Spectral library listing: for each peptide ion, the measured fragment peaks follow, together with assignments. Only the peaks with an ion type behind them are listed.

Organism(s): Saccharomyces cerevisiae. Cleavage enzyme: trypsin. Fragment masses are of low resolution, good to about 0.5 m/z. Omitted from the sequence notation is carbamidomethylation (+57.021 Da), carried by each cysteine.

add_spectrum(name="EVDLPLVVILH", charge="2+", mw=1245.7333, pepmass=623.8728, masses=np.array([790.56, 693.51, 481.35, 439.26, 429.28, 344.20, 326.17, 229.16, 201.16]), heights=np.array([735, 421, 515, 176, 540, 509, 295, 999, 220]), ann=["y7", "y6", "y4", "b4-H2O", "a4", "b3", "b3-H2O", "b2", "a2"])
How sure: 99%

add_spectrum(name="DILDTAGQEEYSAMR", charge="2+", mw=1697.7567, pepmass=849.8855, masses=np.array([1070.52, 1013.49, 885.43, 840.93, 814.43, 756.37, 735.88, 668.35, 629.35, 627.33, 611.34, 571.28, 558.31, 540.31, 457.27, 377.24, 342.24, 229.16]), heights=np.array([568, 331, 720, 489, 501, 477, 428, 379, 717, 398, 653, 510, 355, 856, 471, 535, 999, 747]), ann=["y9", "y8", "y7", "p-H2O++", "b8", "y6", "y13++", "b7-H2O", "b6", "y5", "b6-H2O", "y10++", "b5", "b5-H2O", "b4", "y3", "b3", "b2"])
How sure: 99%

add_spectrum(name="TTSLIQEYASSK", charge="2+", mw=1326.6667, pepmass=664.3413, masses=np.array([1126.63, 1125.63, 926.50, 925.50, 813.42, 812.42, 795.39, 684.36, 655.38, 613.85, 555.31, 516.34, 498.33, 488.35, 403.26, 392.25, 386.25, 385.25, 321.21, 290.17, 272.16]), heights=np.array([117, 140, 314, 571, 208, 999, 96, 297, 315, 228, 332, 207, 217, 130, 280, 136, 108, 529, 97, 99, 312]), ann=["y10 isotope", "y10", "y8 isotope", "y8", "y7 isotope", "y7", "y7-NH3", "y6", "p-H2O++", "y11++", "y5", "b5", "b5-H2O", "a5", "b4", "y4", "b4-H2O isotope", "b4-H2O", "y3", "b3", "b3-H2O"])
How sure: 99%

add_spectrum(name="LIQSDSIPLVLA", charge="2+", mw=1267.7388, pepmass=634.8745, masses=np.array([967.59, 854.51, 757.45, 739.44, 645.37, 644.36, 557.33, 539.32, 512.38, 355.27, 227.22]), heights=np.array([430, 165, 579, 999, 253, 624, 280, 116, 400, 249, 160]), ann=["b9", "b8", "b7", "b7-H2O", "b6 isotope", "b6", "b5", "b5-H2O", "y5", "b3", "b2"])
How sure: 99%